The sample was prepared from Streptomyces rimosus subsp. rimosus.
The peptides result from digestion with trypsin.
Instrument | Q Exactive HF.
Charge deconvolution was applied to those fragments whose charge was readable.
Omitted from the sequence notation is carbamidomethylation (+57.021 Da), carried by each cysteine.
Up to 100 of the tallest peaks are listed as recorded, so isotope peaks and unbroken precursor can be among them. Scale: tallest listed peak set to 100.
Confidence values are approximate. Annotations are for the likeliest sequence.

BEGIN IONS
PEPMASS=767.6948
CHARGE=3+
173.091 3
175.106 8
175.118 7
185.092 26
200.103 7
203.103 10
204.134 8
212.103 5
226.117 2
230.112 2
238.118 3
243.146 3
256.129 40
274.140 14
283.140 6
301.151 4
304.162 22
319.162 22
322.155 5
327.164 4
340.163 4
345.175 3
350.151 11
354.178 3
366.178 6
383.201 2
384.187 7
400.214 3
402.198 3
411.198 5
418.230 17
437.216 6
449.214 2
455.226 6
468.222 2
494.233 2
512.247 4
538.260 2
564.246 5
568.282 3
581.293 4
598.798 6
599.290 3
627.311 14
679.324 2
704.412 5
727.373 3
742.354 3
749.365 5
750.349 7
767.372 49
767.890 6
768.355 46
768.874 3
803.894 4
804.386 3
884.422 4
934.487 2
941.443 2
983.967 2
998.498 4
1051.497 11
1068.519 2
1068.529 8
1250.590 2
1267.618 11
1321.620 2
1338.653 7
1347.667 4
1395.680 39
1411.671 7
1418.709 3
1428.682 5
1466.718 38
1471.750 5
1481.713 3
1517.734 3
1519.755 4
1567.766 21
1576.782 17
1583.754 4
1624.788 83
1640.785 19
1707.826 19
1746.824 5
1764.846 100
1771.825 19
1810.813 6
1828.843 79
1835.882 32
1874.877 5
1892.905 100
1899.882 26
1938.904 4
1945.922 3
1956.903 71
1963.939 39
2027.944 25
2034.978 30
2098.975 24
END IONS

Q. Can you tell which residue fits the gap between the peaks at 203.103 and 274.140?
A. Spacing 71.037 -> alanine (A), residue mass 71.037.

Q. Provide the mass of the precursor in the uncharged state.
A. 2300.063 Da, the result of (m/z minus 1.00728) times 3.

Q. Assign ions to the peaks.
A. y1 = 175.12; y2 = 304.16; y5 = 627.31; y9 = 1068.53; y11++ = 598.80; y12 = 1267.62; y13 = 1338.65; y14 = 1395.68; y15 = 1466.72; y16 = 1567.77; y17 = 1624.79; y19 = 1828.84; y20 = 1899.88; y21 = 1956.90; y22 = 2027.94; y23 = 2098.98; b2 = 203.10; b3 = 274.14; b4 = 345.18; b5 = 402.20; b21 = 1771.83; y6-H2O++ = 383.20; y7-NH3++ = 449.21; y9-NH3 = 1051.50; y12-NH3 = 1250.59; y17-H2O++ = 803.89; y18-CH4SO = 1707.83; y19-CH4SO = 1764.85; y20-CH4SO = 1835.88; y20-H2O++ = 941.44; y21-CH4SO = 1892.91; y21-H2O = 1938.90; y22-CH4SO = 1963.94; y23-CH4SO = 2034.98; b2-H2O = 185.09; b3-H2O = 256.13; b4-H2O = 327.16; b5-H2O = 384.19; b6-H2O = 455.23; b7-H2O = 512.25; a2 = 175.11; int(TA) = 173.09; int(AAG) = 200.10; int(GTA-H2O) = 212.10; int(GAP) = 226.12; int(GTA) = 230.11; int(GAPG) = 283.14; int(TAAG) = 301.15

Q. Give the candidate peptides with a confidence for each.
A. TTAAGAGM(+15.99)GTAGAAGAPGMRPPEER
How sure: confident
Not ruled out: none

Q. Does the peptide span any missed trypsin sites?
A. Count: 0.

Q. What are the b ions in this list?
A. b2, b3, b4, b5 and b21.

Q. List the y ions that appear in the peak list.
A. y1, y2, y5, y9, y11, y12, y13, y14, y15, y16, y17, y19, y20, y21, y22 and y23.